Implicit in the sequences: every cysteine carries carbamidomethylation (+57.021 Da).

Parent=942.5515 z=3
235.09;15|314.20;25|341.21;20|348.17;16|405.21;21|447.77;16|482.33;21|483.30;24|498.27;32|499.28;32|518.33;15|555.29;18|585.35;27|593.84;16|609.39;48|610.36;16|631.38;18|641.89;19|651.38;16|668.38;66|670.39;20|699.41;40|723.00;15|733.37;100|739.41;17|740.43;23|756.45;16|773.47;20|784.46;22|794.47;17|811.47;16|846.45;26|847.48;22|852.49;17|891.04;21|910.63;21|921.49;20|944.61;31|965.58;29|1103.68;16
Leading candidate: SIIPVVMAGIIAIYGLVVAVLIANSLTD
Posterior probability: 0.90
Chemical formula: C132H225N29O36S | Calculated mass: 2824.6388 Da | Precursor mass error: -2.2 ppm | Backbone bonds with an ion: 8 of 27 | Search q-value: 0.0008 | Organism: Rattus norvegicus | Precursor neutral mass: 2824.633 Da | Cleavage: one end was not made by the enzyme
Interpreted peaks: 235.09 y2+, 314.20 b3+, 348.17 y3+, 405.21 int. AIYG, 498.27 int. PVVMA, 555.29 int. PVVMAG, 609.39 b6+, 733.37 y7+, 740.43 b7+, 811.47 b8+, 846.45 y8+

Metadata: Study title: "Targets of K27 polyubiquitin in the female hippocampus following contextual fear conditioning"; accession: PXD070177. The sample comes from Rattus norvegicus. Recorded for this sample: strain: Sprague-Dawley; material: dorsal hippocampus CA1; extract: K27 polyubiquitin immunoprecipitation; sex: female. The peptides result from digestion with trypsin. Source instrument: Bruker Daltonics timsTOF series.